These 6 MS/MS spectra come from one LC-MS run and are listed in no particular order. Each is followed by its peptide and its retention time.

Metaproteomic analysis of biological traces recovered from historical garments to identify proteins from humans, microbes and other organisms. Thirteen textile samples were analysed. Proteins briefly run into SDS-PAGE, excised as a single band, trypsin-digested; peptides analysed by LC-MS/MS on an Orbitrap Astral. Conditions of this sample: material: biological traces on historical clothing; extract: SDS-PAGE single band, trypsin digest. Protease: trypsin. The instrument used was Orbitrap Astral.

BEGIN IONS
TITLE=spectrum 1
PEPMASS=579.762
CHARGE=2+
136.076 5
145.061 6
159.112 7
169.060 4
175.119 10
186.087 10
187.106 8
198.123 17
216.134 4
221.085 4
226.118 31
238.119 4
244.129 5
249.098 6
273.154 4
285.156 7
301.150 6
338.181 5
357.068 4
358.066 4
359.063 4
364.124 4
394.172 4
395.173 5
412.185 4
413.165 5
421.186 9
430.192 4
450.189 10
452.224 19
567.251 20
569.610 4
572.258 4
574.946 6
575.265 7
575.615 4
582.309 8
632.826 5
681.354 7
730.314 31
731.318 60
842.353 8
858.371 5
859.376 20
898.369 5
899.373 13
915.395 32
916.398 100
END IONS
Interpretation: GSVGQYDNYR 99%
Marked peaks:
* 175.119 = y(1)
* 338.181 = y(2)
* 452.224 = y(3)
* 567.251 = y(4)
* 730.314 = y(5)
* 858.371 = y(6)
* 915.395 = y(7)
* 145.061 = b(2)
* 244.129 = b(3)
* 301.150 = b(4)
* 898.369 = y(7)-NH3
* 226.118 = b(3)-H2O
* 412.185 = b(5)-NH3
* 216.134 = a(3)
* 273.154 = a(4)
* 285.156 = VGQ internal
* 136.076 = immonium Y
Recorded at 14.3 min

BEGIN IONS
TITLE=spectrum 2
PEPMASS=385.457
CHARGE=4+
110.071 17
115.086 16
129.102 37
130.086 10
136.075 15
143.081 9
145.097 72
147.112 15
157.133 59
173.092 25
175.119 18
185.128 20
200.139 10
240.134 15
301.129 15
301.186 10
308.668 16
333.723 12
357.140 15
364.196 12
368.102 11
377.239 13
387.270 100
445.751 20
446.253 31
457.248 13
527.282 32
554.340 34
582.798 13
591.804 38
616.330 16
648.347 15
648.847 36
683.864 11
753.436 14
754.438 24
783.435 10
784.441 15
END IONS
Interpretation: TAALEYHAQPRPGK 99%
Marked peaks:
* 147.112 = y(1)
* 301.186 = y(3)
* 554.340 = y(5)
* 753.436 = y(7)
* 445.751 = y(8) 2+
* 527.282 = y(9) 2+
* 591.804 = y(10) 2+
* 648.347 = y(11) 2+
* 683.864 = y(12) 2+
* 173.092 = b(2)
* 129.102 = y(1)-H2O
* 130.086 = y(1)-NH3
* 582.798 = y(10)-H2O 2+
* 145.097 = a(2)
* 110.071 = immonium H
* 136.075 = immonium Y
Recorded at 13.1 min

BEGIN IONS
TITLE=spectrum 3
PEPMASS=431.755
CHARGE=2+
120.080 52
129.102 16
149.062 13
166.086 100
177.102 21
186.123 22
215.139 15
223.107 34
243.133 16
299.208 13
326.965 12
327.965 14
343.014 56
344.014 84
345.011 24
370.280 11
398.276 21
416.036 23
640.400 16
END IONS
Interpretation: GKIVLEGF 99%
Marked peaks:
* 166.086 = y(1)
* 223.107 = y(2)
* 186.123 = b(2)
* 299.208 = b(3)
* 398.276 = b(4)
* 640.400 = b(6)
* 370.280 = a(4)
* 215.139 = LE-CO internal
* 243.133 = LE internal
* 120.080 = immonium F
Recorded at 25.9 min

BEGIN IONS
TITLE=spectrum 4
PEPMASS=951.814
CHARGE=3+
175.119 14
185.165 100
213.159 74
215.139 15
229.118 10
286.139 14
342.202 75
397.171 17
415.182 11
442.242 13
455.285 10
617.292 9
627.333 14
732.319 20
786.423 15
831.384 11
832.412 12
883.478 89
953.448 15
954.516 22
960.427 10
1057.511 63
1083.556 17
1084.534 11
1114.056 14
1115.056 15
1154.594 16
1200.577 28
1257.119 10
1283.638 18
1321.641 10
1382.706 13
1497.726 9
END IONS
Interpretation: IVEIGDLPLYNEDVEAEAPPEAWKR 99%
Marked peaks:
* 175.119 = y(1)
* 786.423 = y(6)
* 883.478 = y(7)
* 442.242 = y(7) 2+
* 954.516 = y(8)
* 1083.556 = y(9)
* 1154.594 = y(10)
* 1283.638 = y(11)
* 1382.706 = y(12)
* 1497.726 = y(13)
* 1057.511 = y(18) 2+
* 1114.056 = y(19) 2+
* 213.159 = b(2)
* 342.202 = b(3)
* 455.285 = b(4)
* 627.333 = b(6)
* 185.165 = a(2)
* 229.118 = VE internal
* 286.139 = IGD internal
* 415.182 = EIGD internal
* 617.292 = PLYNE internal
* 732.319 = PLYNED internal
Recorded at 30.4 min

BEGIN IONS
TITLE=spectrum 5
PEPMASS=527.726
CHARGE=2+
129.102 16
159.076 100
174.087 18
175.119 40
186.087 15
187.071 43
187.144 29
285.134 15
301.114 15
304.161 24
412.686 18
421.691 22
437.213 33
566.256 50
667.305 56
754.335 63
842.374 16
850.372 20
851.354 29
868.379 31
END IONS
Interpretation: DANSTEFDR 99%
Marked peaks:
* 175.119 = y(1)
* 437.213 = y(3)
* 566.256 = y(4)
* 667.305 = y(5)
* 754.335 = y(6)
* 868.379 = y(7)
* 187.071 = b(2)
* 301.114 = b(3)
* 850.372 = y(7)-H2O
* 851.354 = y(7)-NH3
* 159.076 = a(2)
* 186.087 = AN internal
Recorded at 12.4 min

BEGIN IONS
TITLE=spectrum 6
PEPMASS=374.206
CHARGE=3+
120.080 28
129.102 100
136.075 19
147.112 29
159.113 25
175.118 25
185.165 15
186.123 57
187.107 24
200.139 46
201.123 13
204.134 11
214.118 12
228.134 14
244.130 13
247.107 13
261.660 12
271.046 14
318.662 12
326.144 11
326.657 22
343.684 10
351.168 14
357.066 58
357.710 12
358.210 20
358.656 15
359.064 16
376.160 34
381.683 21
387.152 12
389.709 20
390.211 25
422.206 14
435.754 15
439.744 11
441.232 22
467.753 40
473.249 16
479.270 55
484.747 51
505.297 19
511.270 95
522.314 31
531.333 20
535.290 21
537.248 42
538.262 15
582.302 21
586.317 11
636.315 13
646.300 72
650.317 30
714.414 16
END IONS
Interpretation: VSGVKDLAM(+15.99)GK 99%
Marked peaks:
* 147.112 = y(1)
* 204.134 = y(2)
* 351.168 = y(3)
* 422.206 = y(4)
* 535.290 = y(5)
* 650.317 = y(6)
* 389.709 = y(7) 2+
* 467.753 = y(9) 2+
* 511.270 = y(10) 2+
* 187.107 = b(2)
* 244.130 = b(3)
* 586.317 = b(6)
* 129.102 = y(1)-H2O
* 186.123 = y(2)-H2O
* 358.210 = y(4)-CH4SO
* 714.414 = y(7)-CH4SO
* 357.710 = y(7)-CH4SO 2+
* 435.754 = y(9)-CH4SO 2+
* 479.270 = y(10)-CH4SO 2+
* 159.113 = a(2)
Recorded at 13.8 min